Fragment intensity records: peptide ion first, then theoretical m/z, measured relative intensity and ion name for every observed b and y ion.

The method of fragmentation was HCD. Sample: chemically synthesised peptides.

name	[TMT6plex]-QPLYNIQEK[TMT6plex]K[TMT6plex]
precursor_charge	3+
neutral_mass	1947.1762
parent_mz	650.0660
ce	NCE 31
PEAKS
1. 358.23: 440 b1
2. 367.27: 60 y2++
3. 376.28: 70 y1
4. 431.79: 30 y3++
5. 455.28: 10 b2
6. 495.82: 50 y4++
7. 552.36: 40 y5++
8. 568.37: 50 b3
9. 609.38: 40 y6++
10. 690.92: 80 y7++
11. 731.43: 30 b4
12. 733.53: 30 y2
13. 747.46: 30 y8++
14. 786.96: 50 b9++
15. 795.98: 999 y9++
16. 845.47: 70 b5
17. 862.58: 40 y3
18. 958.56: 20 b6
19. 990.63: 50 y4
20. 1103.72: 10 y5
21. 1215.66: 30 b8
22. 1217.76: 20 y6
23. 1380.83: 10 y7
//

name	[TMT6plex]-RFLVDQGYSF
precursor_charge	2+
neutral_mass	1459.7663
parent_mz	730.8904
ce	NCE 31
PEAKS
1. 166.09: 150 y1
2. 253.12: 250 y2
3. 386.27: 40 b1
4. 416.18: 10 y3
5. 430.76: 999 b5++
6. 494.79: 110 b6++
7. 523.30: 390 b7++
8. 533.34: 20 b2
9. 601.26: 60 y5
10. 604.83: 420 b8++
11. 646.42: 40 b3
12. 648.35: 330 b9++
13. 745.49: 90 b4
14. 860.52: 410 b5
15. 988.58: 80 b6
16. 1045.60: 280 b7
17. 1208.66: 140 b8
18. 1295.69: 20 b9
//

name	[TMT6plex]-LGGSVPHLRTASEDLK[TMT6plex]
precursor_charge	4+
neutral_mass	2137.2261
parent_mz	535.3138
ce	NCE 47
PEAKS
1. 245.18: 30 y2++
2. 343.25: 260 b1
3. 376.28: 919 y1
4. 400.28: 210 b2
5. 439.26: 40 b7++
6. 457.30: 539 b3
7. 489.36: 350 y2
8. 544.33: 999 b4
9. 573.85: 20 b9++
10. 574.83: 40 y8++
11. 588.33: 30 b15+++
12. 604.39: 130 y3
13. 624.37: 30 b10++
14. 631.37: 100 y9++
15. 643.40: 210 b5
16. 699.90: 60 y10++
17. 733.43: 40 y4
18. 748.43: 60 y11++
19. 820.46: 40 y5
20. 825.44: 20 b14++
21. 992.55: 30 y7
//

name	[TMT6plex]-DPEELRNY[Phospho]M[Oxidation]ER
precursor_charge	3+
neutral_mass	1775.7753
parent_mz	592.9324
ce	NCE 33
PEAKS
1. 175.12: 340 y1
2. 304.16: 50 y2
3. 345.20: 999 b1
4. 404.64: 20 y5++
5. 442.25: 40 b2
6. 451.20: 20 y3
7. 482.69: 50 y6++
8. 485.26: 130 b6++
9. 539.23: 819 y7++
10. 542.29: 90 b7++
11. 603.75: 100 y8++
12. 663.80: 110 b8++
13. 694.23: 20 y4
14. 700.34: 719 b4
15. 716.80: 839 y10++
16. 737.32: 90 b9++
17. 801.84: 180 b10++
18. 808.27: 100 y5
19. 813.42: 80 b5
//

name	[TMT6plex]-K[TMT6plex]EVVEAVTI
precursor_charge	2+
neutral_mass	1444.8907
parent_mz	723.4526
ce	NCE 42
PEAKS
1. 132.10: 50 y1
2. 233.15: 130 y2
3. 457.81: 290 b4++
4. 522.33: 999 b5++
5. 557.85: 360 b6++
6. 587.43: 40 b1
7. 607.38: 30 b7++
8. 716.47: 70 b2
9. 815.54: 50 b3
10. 914.61: 40 b4
11. 1043.65: 80 b5
12. 1114.69: 40 b6
//

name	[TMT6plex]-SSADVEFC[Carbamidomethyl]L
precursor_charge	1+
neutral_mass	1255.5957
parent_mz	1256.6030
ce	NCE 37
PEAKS
1. 292.13: 30 y2
2. 317.20: 120 b1
3. 404.23: 130 b2
4. 475.27: 80 b3
5. 590.30: 999 b4
6. 689.37: 170 b5
7. 818.41: 240 b6
8. 965.48: 40 b7
9. 1125.51: 10 b8
//

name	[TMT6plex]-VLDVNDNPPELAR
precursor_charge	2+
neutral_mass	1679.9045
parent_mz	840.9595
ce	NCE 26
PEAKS
1. 175.12: 125 y1
2. 246.16: 12 y2
3. 329.24: 312 b1
4. 359.24: 112 y3
5. 442.32: 162 b2
6. 557.35: 537 b3
7. 585.34: 37 y5
8. 656.42: 100 b4
9. 682.39: 287 y6
10. 770.46: 50 b5
11. 796.43: 999 y7
12. 885.49: 899 b6
13. 911.46: 50 y8
14. 999.53: 362 b7
15. 1025.50: 112 y9
16. 1124.57: 387 y10
17. 1239.60: 150 y11
18. 1322.68: 62 b10
19. 1352.68: 250 y12
20. 1435.76: 12 b11
21. 1506.80: 50 b12
//

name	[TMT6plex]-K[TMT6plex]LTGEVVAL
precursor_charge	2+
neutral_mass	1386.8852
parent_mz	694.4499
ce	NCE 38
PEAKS
1. 132.10: 30 y1
2. 203.14: 60 y2
3. 401.28: 30 y4
4. 429.79: 30 b4++
5. 494.32: 999 b5++
6. 543.85: 799 b6++
7. 587.43: 30 b1
8. 593.38: 430 b7++
9. 628.90: 140 b8++
10. 987.62: 90 b5
11. 1086.69: 50 b6
12. 1185.76: 20 b7
//

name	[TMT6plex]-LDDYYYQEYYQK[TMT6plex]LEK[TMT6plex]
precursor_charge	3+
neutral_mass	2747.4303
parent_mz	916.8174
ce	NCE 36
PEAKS
1. 343.25: 294 b1
2. 376.28: 666 y1
3. 458.28: 450 b2
4. 488.33: 118 y4++
5. 505.32: 294 y2
6. 552.36: 118 y5++
7. 573.31: 999 b3
8. 618.40: 372 y3
9. 633.89: 215 y6++
10. 715.43: 274 y7++
11. 736.37: 411 b4
12. 779.95: 98 y8++
13. 843.98: 118 y9++
14. 899.43: 666 b5
15. 925.51: 196 y10++
16. 975.66: 196 y4
17. 1007.04: 137 y11++
18. 1062.50: 333 b6
19. 1066.02: 215 b12++
20. 1088.57: 294 y12++
21. 1103.72: 137 y5
22. 1122.57: 78 b13++
23. 1146.09: 137 y13++
24. 1187.09: 176 b14++
25. 1190.56: 235 b7
26. 1203.60: 118 y14++
27. 1266.78: 196 y6
28. 1319.60: 313 b8
29. 1429.85: 118 y7
30. 1482.66: 118 b9
31. 1558.89: 78 y8
32. 1645.73: 59 b10
33. 1686.95: 59 y9
34. 1773.78: 39 b11
35. 1850.01: 20 y10
//